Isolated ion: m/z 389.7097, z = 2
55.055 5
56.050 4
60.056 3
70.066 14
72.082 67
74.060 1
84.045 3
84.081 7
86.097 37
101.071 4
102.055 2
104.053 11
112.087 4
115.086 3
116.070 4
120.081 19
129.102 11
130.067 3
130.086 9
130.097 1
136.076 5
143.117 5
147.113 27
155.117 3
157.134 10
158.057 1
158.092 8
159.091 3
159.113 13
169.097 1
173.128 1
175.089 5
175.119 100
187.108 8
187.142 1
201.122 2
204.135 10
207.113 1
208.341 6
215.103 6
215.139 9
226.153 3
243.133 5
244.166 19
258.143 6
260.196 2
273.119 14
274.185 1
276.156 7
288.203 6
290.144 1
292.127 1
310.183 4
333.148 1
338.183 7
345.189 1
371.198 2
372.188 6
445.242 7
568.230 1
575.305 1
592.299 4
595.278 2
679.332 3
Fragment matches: 147.113 y1 | 244.166 y2 | 445.242 y5 | 187.108 b2 | 129.102 y1-H2O | 130.086 y1-NH3 | 226.153 y2-H2O | 371.198 y4-NH3 | 169.097 b2-H2O | 159.113 a2 | 292.127 internal-SFG | 70.066 P immonium | 72.082 V immonium | 84.081 K-NH3 immonium | 120.081 F immonium
Best hit: VSFGGSPK
Estimated confidence: 99%
Modifications: none; Formula: C35H55N9O11; Bonds covered: 4 of 7; Organism: Felis catus; Neutral mass: 777.405 Da; Order taken from the database: V1-S2, G4-S6

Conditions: Sample source (organism): Felis catus. Recorded for this sample: material: brain tissue; health: healthy. Digest: trypsin. The peptide ions were fragmented by HCD; the mass spectrometer was Q Exactive HF.